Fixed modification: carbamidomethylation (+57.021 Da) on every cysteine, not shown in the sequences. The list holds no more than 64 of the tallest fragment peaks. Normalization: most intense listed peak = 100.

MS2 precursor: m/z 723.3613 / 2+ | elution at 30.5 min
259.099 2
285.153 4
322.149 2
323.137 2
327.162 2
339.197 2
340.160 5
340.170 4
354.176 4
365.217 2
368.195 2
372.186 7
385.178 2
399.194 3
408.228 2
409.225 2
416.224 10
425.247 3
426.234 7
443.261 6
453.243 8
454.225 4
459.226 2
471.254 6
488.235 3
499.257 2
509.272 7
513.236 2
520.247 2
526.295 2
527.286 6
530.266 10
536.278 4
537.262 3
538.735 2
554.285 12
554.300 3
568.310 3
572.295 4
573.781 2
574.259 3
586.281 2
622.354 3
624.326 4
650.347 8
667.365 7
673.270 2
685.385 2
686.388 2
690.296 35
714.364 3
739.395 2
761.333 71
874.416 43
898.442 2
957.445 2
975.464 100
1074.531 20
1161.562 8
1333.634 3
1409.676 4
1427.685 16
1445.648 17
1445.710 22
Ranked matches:
1) LGNSVTIACNPGSR (prob. 0.99)
Theoretical neutral mass: 1444.7093 Da
Explained intensity: 71%
Bond coverage: 8 of 13
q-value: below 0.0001
Annotated peaks: 975.464 y9 | 761.333 y7 | 874.416 y8 | 690.296 y6 | 1445.710 prec | 1074.531 y10 | 416.224 y4 | 530.266 y5 | 453.243 b5-H2O | 1161.562 y11 | 372.186 b4 | 471.254 b5 | 443.261 a5 | 572.295 b6 | 354.176 b4-H2O | 285.153 b3 | 454.225 b5-NH3 | 399.194 y4-NH3 | 488.235 y9^2 | 957.445 y9-H2O | 685.385 b7 | 898.442 b9-H2O | 513.236 y5-NH3 | 739.395 b8-NH3 | 673.270 y6-NH3

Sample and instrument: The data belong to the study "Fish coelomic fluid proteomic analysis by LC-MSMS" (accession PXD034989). The digesting enzyme was trypsin. Instrument for these spectra: timsTOF Pro.